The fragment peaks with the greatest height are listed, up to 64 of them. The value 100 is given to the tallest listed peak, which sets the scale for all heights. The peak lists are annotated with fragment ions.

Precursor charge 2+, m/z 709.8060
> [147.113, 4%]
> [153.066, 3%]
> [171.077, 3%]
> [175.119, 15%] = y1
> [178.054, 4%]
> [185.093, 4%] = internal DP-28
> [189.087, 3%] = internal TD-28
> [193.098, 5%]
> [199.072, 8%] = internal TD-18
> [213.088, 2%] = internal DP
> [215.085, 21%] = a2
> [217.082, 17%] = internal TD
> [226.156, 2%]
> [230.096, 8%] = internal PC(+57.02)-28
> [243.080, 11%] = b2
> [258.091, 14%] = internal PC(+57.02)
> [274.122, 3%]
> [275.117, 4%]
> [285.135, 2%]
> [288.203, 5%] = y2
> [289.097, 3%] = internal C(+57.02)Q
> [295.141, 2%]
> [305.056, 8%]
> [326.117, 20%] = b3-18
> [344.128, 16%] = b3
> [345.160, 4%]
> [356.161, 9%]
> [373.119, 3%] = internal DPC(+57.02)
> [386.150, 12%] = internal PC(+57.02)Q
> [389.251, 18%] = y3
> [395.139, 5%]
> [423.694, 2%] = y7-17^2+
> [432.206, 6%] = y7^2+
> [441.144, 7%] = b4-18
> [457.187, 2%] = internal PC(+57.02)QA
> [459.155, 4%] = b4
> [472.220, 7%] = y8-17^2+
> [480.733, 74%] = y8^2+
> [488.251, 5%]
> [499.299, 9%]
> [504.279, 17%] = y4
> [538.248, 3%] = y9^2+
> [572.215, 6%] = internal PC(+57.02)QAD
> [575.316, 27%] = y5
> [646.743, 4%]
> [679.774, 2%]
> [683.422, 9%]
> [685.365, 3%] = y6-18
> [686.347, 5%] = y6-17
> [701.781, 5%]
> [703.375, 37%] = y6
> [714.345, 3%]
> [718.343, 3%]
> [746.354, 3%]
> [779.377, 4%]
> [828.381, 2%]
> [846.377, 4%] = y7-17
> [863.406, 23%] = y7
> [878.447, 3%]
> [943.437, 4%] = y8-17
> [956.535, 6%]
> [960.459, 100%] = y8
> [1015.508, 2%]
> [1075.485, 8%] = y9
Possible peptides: {"C(+39.99)VTDPC(+57.02)QADTIR": "75%"}
Observed mass: 1417.597 Da

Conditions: The specimen is from Mus musculus. Proteolysis: trypsin. Fragmentation: HCD; instrument: Q Exactive HF.